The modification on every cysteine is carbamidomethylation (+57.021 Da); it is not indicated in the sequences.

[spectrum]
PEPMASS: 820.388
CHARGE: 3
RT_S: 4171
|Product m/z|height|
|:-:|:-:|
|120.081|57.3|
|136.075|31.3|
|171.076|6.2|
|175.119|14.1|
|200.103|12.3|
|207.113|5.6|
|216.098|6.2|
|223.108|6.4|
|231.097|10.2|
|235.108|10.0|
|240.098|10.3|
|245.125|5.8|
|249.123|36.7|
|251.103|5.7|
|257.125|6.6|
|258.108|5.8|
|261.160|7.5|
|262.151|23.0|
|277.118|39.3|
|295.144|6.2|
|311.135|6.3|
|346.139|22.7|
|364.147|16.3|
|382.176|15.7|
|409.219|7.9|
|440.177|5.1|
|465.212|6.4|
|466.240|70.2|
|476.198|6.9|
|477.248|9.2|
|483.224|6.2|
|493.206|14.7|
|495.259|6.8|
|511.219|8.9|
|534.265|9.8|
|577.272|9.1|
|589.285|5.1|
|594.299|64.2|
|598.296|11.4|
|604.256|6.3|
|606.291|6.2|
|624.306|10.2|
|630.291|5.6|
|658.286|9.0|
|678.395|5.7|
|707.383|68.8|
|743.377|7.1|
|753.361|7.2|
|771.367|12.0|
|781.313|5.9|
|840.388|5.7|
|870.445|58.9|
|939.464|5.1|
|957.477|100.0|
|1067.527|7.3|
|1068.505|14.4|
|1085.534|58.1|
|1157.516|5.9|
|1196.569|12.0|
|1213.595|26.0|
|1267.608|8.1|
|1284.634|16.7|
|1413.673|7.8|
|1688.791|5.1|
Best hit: FESFFLSSTEAQQSYLQGFSR
How sure: 0.99
Other contenders: none found
Chemical formula: C112H159N27O36; Share of listed intensity explained: 91%; Measured neutral mass: 2458.142 Da; Residues the ladder does not order: F1-E2, S7-T9
Explained peaks:
y8 957.477
y4 466.240
y6 707.383
y5 594.299
y7 870.445
y9 1085.534
immonium F 120.081
b2 277.118
a2 249.123
immonium Y 136.075
y10 1213.595
y2 262.151
b3-H2O 346.139
y11 1284.634
b3 364.147
internal SFF 382.176
b4-H2O 493.206
y9-NH3 1068.505
y1 175.119
internal AQ 200.103
y10-NH3 1196.569
b6 771.367
y10-H2O(2+) 598.296
internal TE 231.097
internal SF 235.108
y9-H2O(2+) 534.265
y5-NH3 577.272
b5 658.286
b4 511.219
y11-NH3 1267.608
y3 409.219
y12 1413.673
internal FL 261.160
y9-H2O 1067.527
b6-H2O 753.361
a6 743.377
internal SFFL 495.259
internal QQ 257.125
internal SY-CO 223.108
internal FF 295.144
a4 483.224
internal QS 216.098
b10-H2O 1157.516
y2-NH3 245.125
b7-H2O 840.388
internal SY 251.103
a5 630.291
internal SF-CO 207.113
y15 1688.791
y8-H2O 939.464

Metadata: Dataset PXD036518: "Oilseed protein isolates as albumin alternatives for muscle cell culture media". Experimental condition: organism: Glycine max; material: soybean protein isolate; extract: alkaline extraction, acid precipitation, soluble at pH 7.2, ultrafiltration 3 kDa. The digest was prepared with trypsin. Which instrument and fragmentation? Orbitrap Exploris 480 and HCD.